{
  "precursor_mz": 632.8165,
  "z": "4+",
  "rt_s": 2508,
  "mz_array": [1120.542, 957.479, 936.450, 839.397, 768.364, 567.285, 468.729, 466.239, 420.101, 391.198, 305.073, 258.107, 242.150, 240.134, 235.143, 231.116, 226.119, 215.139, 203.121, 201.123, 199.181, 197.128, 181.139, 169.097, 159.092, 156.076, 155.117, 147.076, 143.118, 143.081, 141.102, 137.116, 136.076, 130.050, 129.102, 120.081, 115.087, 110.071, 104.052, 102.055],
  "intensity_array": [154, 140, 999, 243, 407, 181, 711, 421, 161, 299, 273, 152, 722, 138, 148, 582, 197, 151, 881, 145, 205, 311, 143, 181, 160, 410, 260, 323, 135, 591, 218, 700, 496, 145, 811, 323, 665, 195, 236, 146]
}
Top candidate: AAVMVYDDANKKWVPAGGSTGFSR as its M+1 isotope (90%)
Monoisotopic mass: 2526.2325 Da
Matched intensity: 62%
Bonds covered: 7 of 23
Protein match: Protein enabled homolog (ENAH, Q8N8S7)
Location: 11-34
Species: Homo sapiens
Residues whose order the peaks leave open: M4-V14, G17-S19, G21-R24
Annotated peaks: 466.24 y4; 567.29 y5 +T; 768.36 y8 +GGS; 839.40 y9 +A; 936.45 y10 +P; 468.73 y10 2+; 143.08 b2 +AA; 242.15 b3 +V; 115.09 a2; 141.10 PA-CO internal; 169.10 PA internal; 197.13 VP internal; 203.12 VM-CO internal; 226.12 PAG internal; 231.12 VM internal; 104.05 imm. M; 120.08 imm. F; 136.08 imm. Y; 159.09 imm. W

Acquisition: Sample species: Homo sapiens. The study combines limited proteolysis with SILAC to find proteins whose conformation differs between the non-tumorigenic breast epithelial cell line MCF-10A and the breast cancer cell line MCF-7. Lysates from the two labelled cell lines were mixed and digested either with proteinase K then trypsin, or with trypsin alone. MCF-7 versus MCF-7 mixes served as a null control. Recorded for this sample: material: cell lysate; method: SILAC, Q Exactive; silac pair: MCF-10A vs MCF-7. Enzymatic digestion was performed using trypsin. The data were collected using HCD fragmentation.